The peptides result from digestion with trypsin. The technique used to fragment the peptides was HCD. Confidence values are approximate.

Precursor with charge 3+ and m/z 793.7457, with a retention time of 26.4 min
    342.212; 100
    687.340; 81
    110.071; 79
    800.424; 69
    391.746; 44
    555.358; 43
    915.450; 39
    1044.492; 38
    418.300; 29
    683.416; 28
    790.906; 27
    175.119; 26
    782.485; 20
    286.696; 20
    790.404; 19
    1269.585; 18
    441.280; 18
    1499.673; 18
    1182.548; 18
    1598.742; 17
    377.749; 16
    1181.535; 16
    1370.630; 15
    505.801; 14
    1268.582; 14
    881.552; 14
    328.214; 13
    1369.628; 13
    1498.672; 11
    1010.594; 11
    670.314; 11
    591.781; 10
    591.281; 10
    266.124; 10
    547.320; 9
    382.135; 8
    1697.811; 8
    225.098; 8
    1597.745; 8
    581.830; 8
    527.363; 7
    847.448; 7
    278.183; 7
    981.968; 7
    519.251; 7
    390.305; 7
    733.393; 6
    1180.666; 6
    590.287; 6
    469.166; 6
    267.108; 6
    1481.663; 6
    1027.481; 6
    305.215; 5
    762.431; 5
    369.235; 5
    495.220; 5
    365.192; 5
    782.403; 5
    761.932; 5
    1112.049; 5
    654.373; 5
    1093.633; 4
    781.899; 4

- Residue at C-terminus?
  Arginine [R].

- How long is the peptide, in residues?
  Its length is 18 residues.

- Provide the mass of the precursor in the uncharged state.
  The value is 2378.215 Da, the product of (m/z − 1.00728) and 3.

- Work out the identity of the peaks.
  y1	175.119
y4	519.251
y5	590.287
y6	687.340
y7	800.424
y8	915.450
y9	1044.492
y10^2	591.281
y11	1268.582
y12	1369.628
y13	1498.672
y14	1597.745
b1	418.300
b2	555.358
b2^2	278.183
b3	683.416
b3^2	342.212
b4	782.485
b4^2	391.746
b5	881.552
b5^2	441.280
b6	1010.594
b6^2	505.801
b11^2	790.404
y6-17	670.314
y13-17	1481.663
b7-18	1093.633
b7-18^2	547.320
b8-18	1180.666
b11-17^2	781.899
a1	390.305
a2	527.363
int. SH	225.098
int. HQ	266.124
int. HE	267.108
int. HQV	365.192
int. HED	382.135
int. SHED	469.166
int. HEDL	495.220
imm. H	110.071
tag ion	305.215
y10^2+i	591.781
b11-17^2+i	782.403
b11^2+i	790.906
y11+i	1269.585
y12+i	1370.630
y13+i	1499.673

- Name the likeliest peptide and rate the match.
  [+304.2071]-LHQVVETSHEDLPASQER, 0.99

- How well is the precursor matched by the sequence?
  A theoretical m/z of 793.7456 puts the error at +0.1 ppm.

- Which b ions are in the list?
  b1, b2, b3, b4, b5, b6 and b11.

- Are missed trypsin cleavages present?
  Missed cleavages: none.

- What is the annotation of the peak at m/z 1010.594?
  The signal at m/z 1010.594 corresponds to b6, namely the first 6 residues (LHQVVE), charge 1+.